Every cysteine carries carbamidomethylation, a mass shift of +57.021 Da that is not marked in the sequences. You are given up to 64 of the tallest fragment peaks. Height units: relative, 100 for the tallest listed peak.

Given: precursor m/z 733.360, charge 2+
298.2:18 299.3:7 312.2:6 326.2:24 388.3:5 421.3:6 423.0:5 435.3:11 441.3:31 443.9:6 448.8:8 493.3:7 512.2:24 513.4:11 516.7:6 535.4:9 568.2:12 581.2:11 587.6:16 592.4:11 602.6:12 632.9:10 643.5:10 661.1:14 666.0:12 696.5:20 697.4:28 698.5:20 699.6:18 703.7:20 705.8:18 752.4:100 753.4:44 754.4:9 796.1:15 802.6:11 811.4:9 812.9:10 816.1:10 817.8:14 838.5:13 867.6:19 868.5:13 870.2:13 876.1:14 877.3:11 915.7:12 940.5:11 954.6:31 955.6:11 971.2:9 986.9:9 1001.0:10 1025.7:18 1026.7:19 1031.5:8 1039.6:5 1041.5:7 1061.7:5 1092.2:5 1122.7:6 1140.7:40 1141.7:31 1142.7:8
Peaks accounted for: 298.2 a2, 326.2 b2, 435.3 y3, 441.3 b3, 512.2 b4, 513.4 b4 M+1, 696.5 b6-H2O, 752.4 y6, 753.4 y6 M+1, 811.4 b7, 867.6 y7, 954.6 y8, 955.6 y8 M+1, 1025.7 y9, 1031.5 b9, 1122.7 y10-H2O, 1140.7 y10, 1141.7 y10 M+1
Likeliest peptide: [+26.0157]-IWDASDPGYFLR (0.80)
Observed mass: 1464.705 Da

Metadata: The sample is from Arabidopsis thaliana. Enzyme used for proteolysis: trypsin. Source instrument: LTQ Orbitrap Velos. The fragment scans are low resolution (about ±0.5 m/z).